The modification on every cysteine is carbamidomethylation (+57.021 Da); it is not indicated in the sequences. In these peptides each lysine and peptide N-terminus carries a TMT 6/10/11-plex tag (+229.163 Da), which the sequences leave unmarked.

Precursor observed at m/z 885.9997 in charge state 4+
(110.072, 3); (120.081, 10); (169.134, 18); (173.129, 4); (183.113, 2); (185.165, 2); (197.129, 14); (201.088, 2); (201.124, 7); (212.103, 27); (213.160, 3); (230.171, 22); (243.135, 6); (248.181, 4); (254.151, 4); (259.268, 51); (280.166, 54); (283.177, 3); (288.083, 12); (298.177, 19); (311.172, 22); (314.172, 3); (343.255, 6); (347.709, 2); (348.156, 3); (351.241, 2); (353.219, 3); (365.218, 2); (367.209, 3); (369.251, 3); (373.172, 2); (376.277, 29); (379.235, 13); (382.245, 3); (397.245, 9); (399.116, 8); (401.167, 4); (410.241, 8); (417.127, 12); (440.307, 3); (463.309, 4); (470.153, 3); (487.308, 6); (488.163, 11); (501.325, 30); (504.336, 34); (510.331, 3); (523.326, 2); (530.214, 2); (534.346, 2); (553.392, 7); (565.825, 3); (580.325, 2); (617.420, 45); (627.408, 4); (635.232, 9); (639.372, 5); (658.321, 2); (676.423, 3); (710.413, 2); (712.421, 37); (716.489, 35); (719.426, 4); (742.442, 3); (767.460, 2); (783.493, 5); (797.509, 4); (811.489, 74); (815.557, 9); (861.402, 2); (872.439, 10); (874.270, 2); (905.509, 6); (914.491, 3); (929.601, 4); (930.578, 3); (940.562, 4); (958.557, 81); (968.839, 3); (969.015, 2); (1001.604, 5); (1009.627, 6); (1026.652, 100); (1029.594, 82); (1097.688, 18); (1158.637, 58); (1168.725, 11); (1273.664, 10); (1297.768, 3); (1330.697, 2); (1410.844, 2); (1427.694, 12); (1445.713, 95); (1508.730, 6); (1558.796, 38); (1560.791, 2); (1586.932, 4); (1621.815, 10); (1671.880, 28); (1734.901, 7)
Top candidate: IGM(ox)TQVFAENGDLIPVTVIEAAPNVVLQK
Estimated confidence: very high, 98%
Modifications: oxidation on M3
Molecular formula: C154[13C]8H268N36[15N]2O47S
Calculated mass: 3539.9679 Da
Precursor mass error: +0.5 ppm
Explained intensity: 60%
Backbone bonds with an ion: 15 of 28
Source protein: Large ribosomal subunit protein uL3 (rplC, P42920)
Residues: 10-38
Taxon: Bacillus subtilis
Peak annotations: 120.081 imm(F), 230.171 whole tag, 280.166 int. PVT-H2O, 298.177 int. PVT, 311.172 int. PNV, 314.172 int. IEA, 343.255 b1, 348.156 int. FAE, 376.277 y1, 397.245 int. PVTV, 410.241 int. PNVV, 487.308 y2-NH3, 504.336 y2, 510.331 int. PVTVI, 523.326 int. PNVVL, 617.420 y3, 639.372 int. PVTVIE, 712.421 b5-CH4SO, 716.489 y4, 811.489 b6-CH4SO, 815.557 y5, 929.601 y6, 958.557 b7-CH4SO, 1009.627 y7-NH3, 1026.652 y7, 1029.594 b8-CH4SO, 1097.688 y8, 1158.637 b9-CH4SO, 1168.725 y9, 1297.768 y10, 1410.844 y11, 1508.730 b12, 1621.815 b13, 1734.901 b14

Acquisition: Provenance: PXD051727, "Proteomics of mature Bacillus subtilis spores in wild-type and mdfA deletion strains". The biological material was derived from Bacillus subtilis PY79. The digesting enzyme was trypsin. MS instrument: Orbitrap Fusion.